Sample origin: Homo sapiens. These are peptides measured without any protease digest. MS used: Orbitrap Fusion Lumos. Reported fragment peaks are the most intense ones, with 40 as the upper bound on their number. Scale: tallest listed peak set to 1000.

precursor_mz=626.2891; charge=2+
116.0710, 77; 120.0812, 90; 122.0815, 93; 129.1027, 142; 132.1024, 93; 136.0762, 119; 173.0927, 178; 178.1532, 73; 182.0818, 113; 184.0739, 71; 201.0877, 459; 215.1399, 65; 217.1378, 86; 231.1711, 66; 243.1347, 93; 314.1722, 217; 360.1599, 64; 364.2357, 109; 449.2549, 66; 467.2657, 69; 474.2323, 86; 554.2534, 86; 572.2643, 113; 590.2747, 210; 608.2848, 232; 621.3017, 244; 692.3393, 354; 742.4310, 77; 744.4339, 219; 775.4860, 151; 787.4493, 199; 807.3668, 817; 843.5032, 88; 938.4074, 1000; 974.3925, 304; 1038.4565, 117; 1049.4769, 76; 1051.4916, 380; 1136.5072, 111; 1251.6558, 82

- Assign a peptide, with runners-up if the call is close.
  AEIMDAFDRSP
Estimated probability: 0.99
Competing matches: none found

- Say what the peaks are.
  116.07 y1 +P; 474.23 y4 +DRS; 621.30 y5 +F; 692.34 y6 +A; 807.37 y7 +D; 938.41 y8 +M; 1051.49 y9 +I; 201.09 b2 +AE; 314.17 b3 +I; 1049.48 b9; 1136.51 b10 +S; 173.09 a2; 215.14 EI-CO internal; 243.13 EI internal; 360.16 IMD internal; 120.08 imm F